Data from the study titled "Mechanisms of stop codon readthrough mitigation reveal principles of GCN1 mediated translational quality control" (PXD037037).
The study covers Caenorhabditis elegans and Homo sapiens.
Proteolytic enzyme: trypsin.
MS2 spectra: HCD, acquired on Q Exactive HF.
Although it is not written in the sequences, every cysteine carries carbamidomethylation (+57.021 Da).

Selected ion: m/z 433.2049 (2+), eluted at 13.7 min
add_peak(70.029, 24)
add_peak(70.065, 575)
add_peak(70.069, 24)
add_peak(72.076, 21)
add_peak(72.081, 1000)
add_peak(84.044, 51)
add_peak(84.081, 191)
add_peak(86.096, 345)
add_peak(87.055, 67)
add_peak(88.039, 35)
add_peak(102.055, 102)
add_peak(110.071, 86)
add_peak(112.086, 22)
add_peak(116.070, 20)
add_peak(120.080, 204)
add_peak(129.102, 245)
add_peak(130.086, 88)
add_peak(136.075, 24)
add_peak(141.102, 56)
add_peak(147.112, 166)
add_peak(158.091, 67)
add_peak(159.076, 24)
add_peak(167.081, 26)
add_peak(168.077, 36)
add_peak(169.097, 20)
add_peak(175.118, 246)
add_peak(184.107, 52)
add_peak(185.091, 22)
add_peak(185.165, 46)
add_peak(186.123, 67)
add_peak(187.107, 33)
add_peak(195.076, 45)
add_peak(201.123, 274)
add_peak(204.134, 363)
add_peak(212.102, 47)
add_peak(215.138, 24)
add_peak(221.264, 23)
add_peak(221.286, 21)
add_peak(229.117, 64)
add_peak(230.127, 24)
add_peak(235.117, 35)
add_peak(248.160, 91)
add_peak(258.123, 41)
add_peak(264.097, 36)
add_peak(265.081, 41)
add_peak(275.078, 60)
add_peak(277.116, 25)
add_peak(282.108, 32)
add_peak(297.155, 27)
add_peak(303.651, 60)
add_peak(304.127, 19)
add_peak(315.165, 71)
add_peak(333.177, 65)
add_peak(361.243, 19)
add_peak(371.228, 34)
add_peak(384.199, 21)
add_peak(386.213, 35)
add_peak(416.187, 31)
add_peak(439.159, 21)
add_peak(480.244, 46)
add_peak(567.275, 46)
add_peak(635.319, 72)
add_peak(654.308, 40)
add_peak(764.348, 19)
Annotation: immonium P (70.065) | immonium E-H2O (84.044) | immonium K-NH3 (84.081) | a1 (87.055) | immonium E (102.055) | immonium F (120.080) | y1-H2O (129.102) | y1-NH3 (130.086) | y1 (147.112) | a2 (184.107) | y2-H2O (186.123) | y2-NH3 (187.107) | b2-NH3 (195.076) | y2 (204.134) | b2 (212.102) | b3-NH3 (282.108) | y3-H2O (315.165) | y3 (333.177) | y4 (480.244) | y5 (567.275) | y6 (654.308)
Rank 1: NPSSFEGK, 99%
Calculated mass: 864.3977 Da
Precursor error: -2.9 ppm
Matched intensity: 44%
Bonds covered: 6 of 7
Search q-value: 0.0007
Protein match: Lathosterol oxidase (SC5D, O75845)
Precursor neutral mass: 864.395 Da
Order not shown by the fragments: N1-P2